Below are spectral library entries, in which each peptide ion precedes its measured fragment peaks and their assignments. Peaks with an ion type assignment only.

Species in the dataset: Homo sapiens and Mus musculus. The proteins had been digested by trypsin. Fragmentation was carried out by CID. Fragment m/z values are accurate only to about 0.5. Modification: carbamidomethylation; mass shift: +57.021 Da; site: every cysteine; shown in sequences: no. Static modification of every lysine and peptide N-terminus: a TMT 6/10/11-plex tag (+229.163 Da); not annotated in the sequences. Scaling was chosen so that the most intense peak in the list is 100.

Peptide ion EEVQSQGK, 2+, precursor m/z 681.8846
> 673.1 = 100 <parent-H2O++>
> 488.1 = 53 <b2>
> 648.2 = 37 <y4>
> 715.5 = 35 <b4>
> 587.1 = 32 <b3>
> 875.4 = 30 <y6>
> 359.0 = 23 <b1>
> 776.3 = 22 <y5>
> 759.3 = 22 <y5-NH3>
> 433.2 = 22 <y2>
> 1004.4 = 17 <y7>
> 376.1 = 17 <y1>
> 930.4 = 17 <b6>
> 1005.4 = 12 <y7 isotope>
> 561.0 = 12 <y3>
> 987.3 = 11 <b7>
> 588.1 = 10 <b3 isotope>
> 758.3 = 9 <y5-H2O>
Posterior probability: 99%